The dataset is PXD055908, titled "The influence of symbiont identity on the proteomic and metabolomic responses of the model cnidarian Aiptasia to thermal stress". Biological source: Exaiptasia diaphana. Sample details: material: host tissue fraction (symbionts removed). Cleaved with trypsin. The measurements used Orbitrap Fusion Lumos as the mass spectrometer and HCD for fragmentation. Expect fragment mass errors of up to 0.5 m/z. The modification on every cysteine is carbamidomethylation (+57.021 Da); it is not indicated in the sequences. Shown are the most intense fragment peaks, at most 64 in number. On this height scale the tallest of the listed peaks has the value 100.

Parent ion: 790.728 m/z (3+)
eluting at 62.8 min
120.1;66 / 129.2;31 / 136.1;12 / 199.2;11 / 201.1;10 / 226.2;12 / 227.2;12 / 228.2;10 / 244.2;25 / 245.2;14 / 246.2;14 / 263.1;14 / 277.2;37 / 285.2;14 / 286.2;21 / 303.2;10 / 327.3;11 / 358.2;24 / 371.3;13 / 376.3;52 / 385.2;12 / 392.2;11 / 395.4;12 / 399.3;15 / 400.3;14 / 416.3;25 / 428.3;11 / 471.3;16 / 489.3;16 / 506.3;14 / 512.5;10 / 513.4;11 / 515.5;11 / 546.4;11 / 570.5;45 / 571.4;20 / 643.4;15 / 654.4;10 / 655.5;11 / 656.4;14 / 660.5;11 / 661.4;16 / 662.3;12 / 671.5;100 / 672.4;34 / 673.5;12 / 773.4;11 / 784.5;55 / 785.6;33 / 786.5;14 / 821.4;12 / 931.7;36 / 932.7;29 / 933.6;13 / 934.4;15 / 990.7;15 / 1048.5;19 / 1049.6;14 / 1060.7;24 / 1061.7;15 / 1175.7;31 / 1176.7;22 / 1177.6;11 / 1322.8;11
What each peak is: 120.1 [F immonium]; 129.2 [y1-H2O]; 226.2 [y2-H2O]; 227.2 [y2-NH3]; 244.2 [y2]; 263.1 [b2]; 400.3 [y3]; 489.3 [b4-NH3]; 506.3 [b4]; 513.4 [y4]; 546.4 [y14^3]; 570.5 [y5]; 571.4 [y5+i]; 654.4 [y6-NH3]; 671.5 [y6]; 672.4 [y6+i]; 784.5 [y7]; 785.6 [y7+i]; 821.4 [b8]; 931.7 [y8]; 934.4 [b9]; 990.7 [y18^2]; 1048.5 [b10]; 1049.6 [b10+i]; 1060.7 [y9]; 1061.7 [y9+i]; 1175.7 [y10]; 1176.7 [y10+i]; 1322.8 [y11]
Top candidate: FDKDNGGSLNFDEFLTGLRPK (confidence 99%)
Calculated mass: 2369.1652 Da | Share of listed intensity explained: 58% | Backbone bonds with an ion: 16 of 20 | From protein: EF-hand domain-containing protein (A0A913X2K3) | Location: 85-105 | Organism: Exaiptasia diaphana